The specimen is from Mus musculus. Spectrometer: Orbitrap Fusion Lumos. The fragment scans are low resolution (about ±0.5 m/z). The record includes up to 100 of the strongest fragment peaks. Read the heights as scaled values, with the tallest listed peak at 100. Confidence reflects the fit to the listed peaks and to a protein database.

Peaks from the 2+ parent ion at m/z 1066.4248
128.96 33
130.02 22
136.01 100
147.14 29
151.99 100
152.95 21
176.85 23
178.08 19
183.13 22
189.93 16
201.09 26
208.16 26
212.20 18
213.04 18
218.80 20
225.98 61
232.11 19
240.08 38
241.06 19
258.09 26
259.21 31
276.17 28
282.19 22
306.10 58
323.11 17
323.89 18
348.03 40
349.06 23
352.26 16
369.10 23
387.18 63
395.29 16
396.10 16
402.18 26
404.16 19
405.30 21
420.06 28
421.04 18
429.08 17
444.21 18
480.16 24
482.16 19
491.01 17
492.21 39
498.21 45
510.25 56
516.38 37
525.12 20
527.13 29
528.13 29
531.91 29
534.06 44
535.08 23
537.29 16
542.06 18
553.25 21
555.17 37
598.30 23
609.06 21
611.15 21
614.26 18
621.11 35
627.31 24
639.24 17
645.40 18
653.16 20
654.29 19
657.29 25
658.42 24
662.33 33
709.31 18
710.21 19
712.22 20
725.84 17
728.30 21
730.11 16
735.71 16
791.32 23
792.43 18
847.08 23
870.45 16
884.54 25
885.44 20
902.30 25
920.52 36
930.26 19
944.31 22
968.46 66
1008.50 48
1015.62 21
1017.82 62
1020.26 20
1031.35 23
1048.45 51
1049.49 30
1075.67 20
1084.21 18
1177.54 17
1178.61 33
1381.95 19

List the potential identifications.
EVS[Phospho]DDEAEEKEEKEEEK
ID confidence: high

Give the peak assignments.
128.96 (y1-H2O); 147.14 (y1); 201.09 (a2); 258.09 (y2-H2O); 276.17 (y2); 396.10 (b3); 405.30 (y3); 534.06 (y4); 657.29 (b6-H3PO4); 662.33 (y5); 728.30 (b7-H3PO4); 791.32 (y6); 920.52 (y7); 1017.82 (prec-H3PO4++); 1048.45 (y8); 1049.49 (y8 iso1); 1084.21 (b9); 1177.54 (y9)